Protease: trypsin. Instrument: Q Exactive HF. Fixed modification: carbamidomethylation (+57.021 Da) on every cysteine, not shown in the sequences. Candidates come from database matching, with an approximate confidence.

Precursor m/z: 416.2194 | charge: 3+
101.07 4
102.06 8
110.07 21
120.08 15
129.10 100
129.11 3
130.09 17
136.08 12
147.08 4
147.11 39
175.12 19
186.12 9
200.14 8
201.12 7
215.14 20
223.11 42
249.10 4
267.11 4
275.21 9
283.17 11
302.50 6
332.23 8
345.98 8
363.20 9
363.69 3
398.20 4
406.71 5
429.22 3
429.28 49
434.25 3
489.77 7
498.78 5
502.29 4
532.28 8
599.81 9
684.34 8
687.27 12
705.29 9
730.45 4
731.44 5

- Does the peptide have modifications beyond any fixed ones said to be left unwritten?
  None to report.

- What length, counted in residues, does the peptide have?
  Number of residues: 11.

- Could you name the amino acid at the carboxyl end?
  K, that is, lysine.

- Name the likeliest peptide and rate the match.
  SYEHSTLPGKK, 0.99

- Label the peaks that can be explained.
  immonium E	102.06
immonium H	110.07
y1-H2O	129.10
y1-NH3	130.09
immonium Y	136.08
y1	147.11
int GK	186.12
y4(2+)	215.14
a2	223.11
int EH-H2O	249.10
int EH	267.11
y2	275.21
int PGK	283.17
y3	332.23
y4	429.28
y8(2+)	434.25
y9-H2O(2+)	489.77
y9(2+)	498.78
b6-H2O	687.27
b6	705.29
y7	730.45

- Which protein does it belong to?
  Elongation factor 1-beta (A0A7M7G5E6), residues 61 to 71.

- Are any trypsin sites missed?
  Number missed: 1, directly after K10.

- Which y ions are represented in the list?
  y1, y2, y3, y4, y7, y8 and y9.